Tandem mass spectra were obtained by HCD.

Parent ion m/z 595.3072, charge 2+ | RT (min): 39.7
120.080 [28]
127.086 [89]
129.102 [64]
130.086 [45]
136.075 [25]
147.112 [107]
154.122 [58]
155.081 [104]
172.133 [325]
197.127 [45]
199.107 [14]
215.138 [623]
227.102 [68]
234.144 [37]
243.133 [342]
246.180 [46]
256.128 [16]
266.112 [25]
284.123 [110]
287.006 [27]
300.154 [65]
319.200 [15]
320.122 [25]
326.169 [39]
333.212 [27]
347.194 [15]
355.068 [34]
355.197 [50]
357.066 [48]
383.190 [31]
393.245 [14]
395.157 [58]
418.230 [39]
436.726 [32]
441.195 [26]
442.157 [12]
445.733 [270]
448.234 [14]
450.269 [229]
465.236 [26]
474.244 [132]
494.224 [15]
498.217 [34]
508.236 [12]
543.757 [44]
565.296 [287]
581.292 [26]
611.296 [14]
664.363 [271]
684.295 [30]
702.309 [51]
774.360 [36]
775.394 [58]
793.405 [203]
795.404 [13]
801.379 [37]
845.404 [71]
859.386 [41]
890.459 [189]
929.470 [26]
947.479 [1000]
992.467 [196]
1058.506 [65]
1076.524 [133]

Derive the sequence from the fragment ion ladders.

Precursor record: m/z 595.3072 | charge 2+ | neutral mass 1188.600 Da.

y series (read from the C-terminus; start 19.018, water plus a proton):
y1 147.112: +128.094 = K
y2 246.180: +99.068 = V
y3 393.245: +147.065 = F
y4 450.269: +57.024 = G
y5 565.296: +115.027 = D
y6 664.363: +99.067 = V
y7 793.405: +129.042 = E
y8 890.459: +97.054 = P
y9 947.479: +57.020 = G
y10 1076.524: +129.045 = E
Subtracting the last y ion from MH+: 113.08 = L/I

Take a proton (1.007) as the start and read the b series from the N-terminus:
b2 243.133: +242.126 = a gap consistent with E + L/I, or K + N
b3 300.154: +57.021 = G

Assigned peptide LEGPEVDGFVK, theoretical mass 1188.603 Da. The ladders do not distinguish L from I.

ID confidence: high
Identified fragments:
120.080 → imm(F)
127.086 → int GP-CO
129.102 → y1-H2O
130.086 → y1-NH3
147.112 → y1
155.081 → int GP
199.107 → int PE-CO
215.138 → a2
227.102 → int PE
243.133 → b2
246.180 → y2
266.112 → int EGP-H2O
284.123 → int EGP
300.154 → b3
320.122 → int DGF
326.169 → int PEV
383.190 → int GPEV
393.245 → y3
436.726 → y8-H2O++
441.195 → int PEVD
445.733 → y8++
450.269 → y4
465.236 → y9-H2O++
474.244 → y9++
498.217 → int PEVDG
508.236 → b5-H2O
565.296 → y5
664.363 → y6
775.394 → y7-H2O
793.405 → y7
890.459 → y8
929.470 → y9-H2O
947.479 → y9
1058.506 → y10-H2O
1076.524 → y10